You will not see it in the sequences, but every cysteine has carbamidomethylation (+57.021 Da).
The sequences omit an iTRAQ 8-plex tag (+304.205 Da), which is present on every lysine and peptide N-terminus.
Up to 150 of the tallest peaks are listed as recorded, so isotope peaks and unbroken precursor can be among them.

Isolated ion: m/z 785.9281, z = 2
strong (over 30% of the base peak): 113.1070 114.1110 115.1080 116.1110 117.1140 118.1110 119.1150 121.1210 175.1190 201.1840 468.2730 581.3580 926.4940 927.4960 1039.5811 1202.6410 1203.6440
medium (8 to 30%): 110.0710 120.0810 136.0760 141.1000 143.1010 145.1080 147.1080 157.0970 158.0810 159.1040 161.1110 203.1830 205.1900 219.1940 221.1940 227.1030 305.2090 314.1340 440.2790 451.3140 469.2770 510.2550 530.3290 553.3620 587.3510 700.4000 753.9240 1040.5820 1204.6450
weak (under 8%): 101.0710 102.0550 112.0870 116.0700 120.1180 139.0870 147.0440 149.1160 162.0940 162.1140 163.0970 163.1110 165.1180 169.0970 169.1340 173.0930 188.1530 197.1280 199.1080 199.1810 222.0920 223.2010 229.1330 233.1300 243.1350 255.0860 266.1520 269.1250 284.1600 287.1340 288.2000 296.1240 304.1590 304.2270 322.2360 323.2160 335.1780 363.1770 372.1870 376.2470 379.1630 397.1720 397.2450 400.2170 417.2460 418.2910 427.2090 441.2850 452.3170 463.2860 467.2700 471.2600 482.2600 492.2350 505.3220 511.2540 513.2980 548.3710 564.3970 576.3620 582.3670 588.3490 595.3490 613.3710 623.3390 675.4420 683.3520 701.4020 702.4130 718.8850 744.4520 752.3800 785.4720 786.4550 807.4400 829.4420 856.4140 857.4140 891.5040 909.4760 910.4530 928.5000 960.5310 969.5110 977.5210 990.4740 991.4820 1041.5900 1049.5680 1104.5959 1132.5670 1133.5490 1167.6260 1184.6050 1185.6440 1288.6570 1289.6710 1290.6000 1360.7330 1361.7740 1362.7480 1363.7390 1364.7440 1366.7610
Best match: YLPESM(ox)LIER, 99%
PTMs: oxidation on M6; Chemical formula: C63[13C]7H115N16[15N]O21S; Precursor error: +2.4 ppm; Matched intensity: 58%; Taxon: Phaeodactylum tricornutum; Neutral mass: 1569.842 Da
Explained peaks: 102.0550 [E immonium]; 112.0870 [R-NH3 immonium]; 113.1070 [reporter]; 114.1110 [reporter]; 115.1080 [reporter]; 116.1110 [reporter]; 117.1140 [reporter]; 118.1110 [reporter]; 119.1150 [reporter]; 120.1180 [reporter]; 121.1210 [reporter]; 136.0760 [Y immonium]; 175.1190 [y1]; 287.1340 [y2-NH3]; 296.1240 [int. PES-H2O]; 304.1590 [y2]; 305.2090 [intact tag]; 314.1340 [int. PES]; 400.2170 [y3-NH3]; 417.2460 [y3]; 440.2790 [a1]; 441.2850 [a1 M+1]; 468.2730 [b1]; 469.2770 [b1 M+1]; 513.2980 [y4-NH3]; 530.3290 [y4]; 553.3620 [a2]; 581.3580 [b2]; 700.4000 [y6-CH4SO]; 701.4020 [y6-CH4SO M+1]; 753.9240 [precursor-CH4SO++]; 807.4400 [b4]; 829.4420 [y7-CH4SO]; 926.4940 [y8-CH4SO]; 927.4960 [y8-CH4SO M+1]; 928.5000 [y8-CH4SO M+2]; 977.5210 [b6-CH4SO]; 990.4740 [y8]; 991.4820 [y8 M+1]

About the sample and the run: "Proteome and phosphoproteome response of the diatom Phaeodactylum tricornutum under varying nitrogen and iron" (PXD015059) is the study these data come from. The biological material was derived from Phaeodactylum tricornutum. Digestion enzyme: trypsin. Mass spectrometer: LTQ Orbitrap Velos.